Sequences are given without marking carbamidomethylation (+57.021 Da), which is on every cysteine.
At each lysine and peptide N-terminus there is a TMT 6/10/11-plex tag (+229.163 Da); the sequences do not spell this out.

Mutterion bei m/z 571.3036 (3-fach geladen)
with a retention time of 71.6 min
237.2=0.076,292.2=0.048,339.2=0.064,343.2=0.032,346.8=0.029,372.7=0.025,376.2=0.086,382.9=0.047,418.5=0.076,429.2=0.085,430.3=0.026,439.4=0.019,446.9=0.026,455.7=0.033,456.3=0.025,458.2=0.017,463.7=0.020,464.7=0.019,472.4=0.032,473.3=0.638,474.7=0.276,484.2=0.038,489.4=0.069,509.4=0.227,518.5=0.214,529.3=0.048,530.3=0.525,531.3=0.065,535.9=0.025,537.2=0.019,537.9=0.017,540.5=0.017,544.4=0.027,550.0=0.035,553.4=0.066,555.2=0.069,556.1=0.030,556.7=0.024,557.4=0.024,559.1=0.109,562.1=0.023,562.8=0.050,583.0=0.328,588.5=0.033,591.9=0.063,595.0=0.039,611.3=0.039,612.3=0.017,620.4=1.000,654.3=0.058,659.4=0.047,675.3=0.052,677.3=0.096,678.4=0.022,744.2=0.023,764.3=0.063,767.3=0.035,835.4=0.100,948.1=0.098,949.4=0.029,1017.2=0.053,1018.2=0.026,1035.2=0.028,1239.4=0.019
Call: CTP(ox)ACISFGPK
ID confidence: fair, 65%
Neutral mass: 1710.889 Da
Fragment ions: 376.2 -> y1; 473.3 -> y2; 530.3 -> y3; 677.3 -> y4; 339.2 -> y4++; 764.3 -> y5; 382.9 -> y5++; 675.3 -> b4; 835.4 -> b5; 948.1 -> b6; 474.7 -> b6++; 518.5 -> b7++; 591.9 -> b8++; 620.4 -> b9++; 456.3 -> y2-NH3; 659.4 -> y4-H2O; 509.4 -> b7-H2O++; 583.0 -> b8-H2O++; 531.3 -> y3 13C; 678.4 -> y4 13C

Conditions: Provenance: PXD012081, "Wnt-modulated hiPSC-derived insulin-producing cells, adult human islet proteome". Organism of origin: Homo sapiens. Sample details: run type: fraction series; material: hiPSC-derived pancreatic endocrine cells and adult pancreatic islets (mixed in TMT pool); extract: basic pH reversed-phase peptide fraction. Protein digestion was performed with trypsin. Recorded with CID fragmentation (instrument: Orbitrap Fusion). MS2 resolution: low (0.5 m/z tolerance).